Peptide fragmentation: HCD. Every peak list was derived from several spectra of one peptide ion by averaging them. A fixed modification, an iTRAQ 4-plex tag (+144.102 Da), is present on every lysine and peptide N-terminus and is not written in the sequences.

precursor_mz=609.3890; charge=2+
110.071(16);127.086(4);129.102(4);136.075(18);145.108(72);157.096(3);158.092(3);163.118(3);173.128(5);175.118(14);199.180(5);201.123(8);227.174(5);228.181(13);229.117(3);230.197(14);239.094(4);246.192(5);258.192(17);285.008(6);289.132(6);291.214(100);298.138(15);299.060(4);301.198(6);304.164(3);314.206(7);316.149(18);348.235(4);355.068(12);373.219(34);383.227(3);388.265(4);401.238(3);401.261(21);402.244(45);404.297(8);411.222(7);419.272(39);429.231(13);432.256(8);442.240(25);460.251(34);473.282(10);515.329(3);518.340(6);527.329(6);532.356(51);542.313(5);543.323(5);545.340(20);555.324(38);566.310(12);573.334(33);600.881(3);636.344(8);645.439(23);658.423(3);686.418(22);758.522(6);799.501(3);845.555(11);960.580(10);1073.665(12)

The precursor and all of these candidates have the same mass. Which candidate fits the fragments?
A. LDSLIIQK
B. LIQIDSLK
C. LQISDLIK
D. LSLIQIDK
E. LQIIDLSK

Select A (LDSLIIQK). Ion matches (b and y): 13 for A, 4 for B, 4 for C, 3 for D and 3 for E.

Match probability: 0.99
Peak annotations: y1 at 291.214 | y2 at 419.272 | y3 at 532.356 | y4 at 645.439 | y5 at 758.522 | y6 at 845.555 | y7 at 960.580 | b1 at 258.192 | b2 at 373.219 | b3 at 460.251 | b4 at 573.334 | b5 at 686.418 | b6 at 799.501 | y2-H2O at 401.261 | y2-NH3 at 402.244 | y3-NH3 at 515.329 | b3-H2O at 442.240 | b4-H2O at 555.324 | a1 at 230.197 | a3 at 432.256 | a4 at 545.340 | a5 at 658.423 | SL-CO internal at 173.128 | LI-CO internal at 199.180 | SL internal at 201.123 | LI internal at 227.174 | DSL-H2O internal at 298.138 | SLI internal at 314.206 | DSL internal at 316.149 | DSLI internal at 429.231 | whole tag at 145.108